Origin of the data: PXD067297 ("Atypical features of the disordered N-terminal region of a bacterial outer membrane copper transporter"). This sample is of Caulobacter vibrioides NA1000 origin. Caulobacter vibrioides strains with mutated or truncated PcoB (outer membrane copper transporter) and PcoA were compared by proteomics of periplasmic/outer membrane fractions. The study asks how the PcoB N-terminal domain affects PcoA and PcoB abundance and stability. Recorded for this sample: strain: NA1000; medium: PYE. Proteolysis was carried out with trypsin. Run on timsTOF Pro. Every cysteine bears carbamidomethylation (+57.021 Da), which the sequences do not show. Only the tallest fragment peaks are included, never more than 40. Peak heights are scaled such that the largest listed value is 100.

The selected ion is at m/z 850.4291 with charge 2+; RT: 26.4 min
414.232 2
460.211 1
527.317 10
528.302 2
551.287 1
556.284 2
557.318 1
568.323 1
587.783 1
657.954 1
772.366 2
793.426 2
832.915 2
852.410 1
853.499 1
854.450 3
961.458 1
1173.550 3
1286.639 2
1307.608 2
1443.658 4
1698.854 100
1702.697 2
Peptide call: DKGLLPDNNTSADAIR 60%
Marked peaks:
414.232 2 b4+
460.211 1 none
527.317 10 b5+
528.302 2 none
551.287 1 none
556.284 2 none
557.318 1 none
568.323 1 none
587.783 1 none
657.954 1 none
772.366 2 none
793.426 2 none
832.915 2 none
852.410 1 none
853.499 1 none
854.450 3 none
961.458 1 y9+
1173.550 3 y11+
1286.639 2 y12+
1307.608 2 none
1443.658 4 none
1698.854 100 none
1702.697 2 none